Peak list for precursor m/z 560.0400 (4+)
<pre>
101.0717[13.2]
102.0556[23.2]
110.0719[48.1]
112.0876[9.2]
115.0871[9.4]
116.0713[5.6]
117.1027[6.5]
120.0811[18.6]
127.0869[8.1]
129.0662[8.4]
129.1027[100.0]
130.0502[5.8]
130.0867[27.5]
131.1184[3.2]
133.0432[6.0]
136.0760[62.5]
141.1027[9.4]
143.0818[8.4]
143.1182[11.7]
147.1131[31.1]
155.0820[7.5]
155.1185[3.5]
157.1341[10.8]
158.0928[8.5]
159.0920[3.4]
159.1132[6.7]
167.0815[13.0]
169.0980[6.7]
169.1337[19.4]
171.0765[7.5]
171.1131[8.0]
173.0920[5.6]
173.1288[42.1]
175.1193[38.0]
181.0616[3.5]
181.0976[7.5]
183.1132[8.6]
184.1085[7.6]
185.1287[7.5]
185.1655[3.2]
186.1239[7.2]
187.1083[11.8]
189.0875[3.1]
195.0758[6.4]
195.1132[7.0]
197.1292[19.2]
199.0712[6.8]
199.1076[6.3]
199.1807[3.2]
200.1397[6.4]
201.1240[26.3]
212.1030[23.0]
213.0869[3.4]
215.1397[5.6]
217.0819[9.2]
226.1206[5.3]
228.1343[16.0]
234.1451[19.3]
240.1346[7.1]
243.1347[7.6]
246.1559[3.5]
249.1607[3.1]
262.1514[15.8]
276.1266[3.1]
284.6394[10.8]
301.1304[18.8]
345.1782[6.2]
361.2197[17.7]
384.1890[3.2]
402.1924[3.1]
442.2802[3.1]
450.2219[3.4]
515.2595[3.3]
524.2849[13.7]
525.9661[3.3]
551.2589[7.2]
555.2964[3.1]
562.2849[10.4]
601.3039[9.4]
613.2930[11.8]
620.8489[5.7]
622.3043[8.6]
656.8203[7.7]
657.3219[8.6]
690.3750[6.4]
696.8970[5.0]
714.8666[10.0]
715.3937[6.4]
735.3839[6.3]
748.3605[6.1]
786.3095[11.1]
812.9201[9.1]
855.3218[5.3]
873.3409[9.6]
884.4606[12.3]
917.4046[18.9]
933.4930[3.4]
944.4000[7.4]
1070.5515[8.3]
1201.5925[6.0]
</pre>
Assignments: Q immonium at 101.0717; E immonium at 102.0556; H immonium at 110.0719; y1-H2O+ at 129.1027; y1-NH3+ at 130.0867; y1+ at 147.1131; y3-H2O++ at 173.0920; a2+ at 173.1288; b2-H2O+ at 183.1132; b2+ at 201.1240; y2+ at 234.1451; y3-H2O+ at 345.1782; b4-H2O+ at 384.1890; b4+ at 402.1924; int. PVVQM at 555.2964; y5+ at 562.2849; y11++ at 601.3039; b6+ at 613.2930; y12-NH3++ at 656.8203; y12-NH3++ 13C at 657.3219; y6+ at 690.3750; y13++ at 714.8666; y15++ at 812.9201; y8+ at 884.4606; y10+ at 1070.5515; y11+ at 1201.5925
Proposed sequence: ISSNPNPVVQMSVGHKAQESK
Conf.: 99%
PTMs: none; Calculated monoisotopic mass: 2236.1270 Da; From protein: Extended synaptotagmin-2 (ESYT2, A0FGR8)

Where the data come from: Sample origin: Homo sapiens. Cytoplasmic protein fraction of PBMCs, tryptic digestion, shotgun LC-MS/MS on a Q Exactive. Conditions of this sample: material: peripheral blood mononuclear cells; treatment: inflammatory stimulation; extract: cytoplasmic protein fraction; method: Q Exactive, shotgun LC-MS/MS. The peptides result from digestion with trypsin. The peptide ions were fragmented by HCD.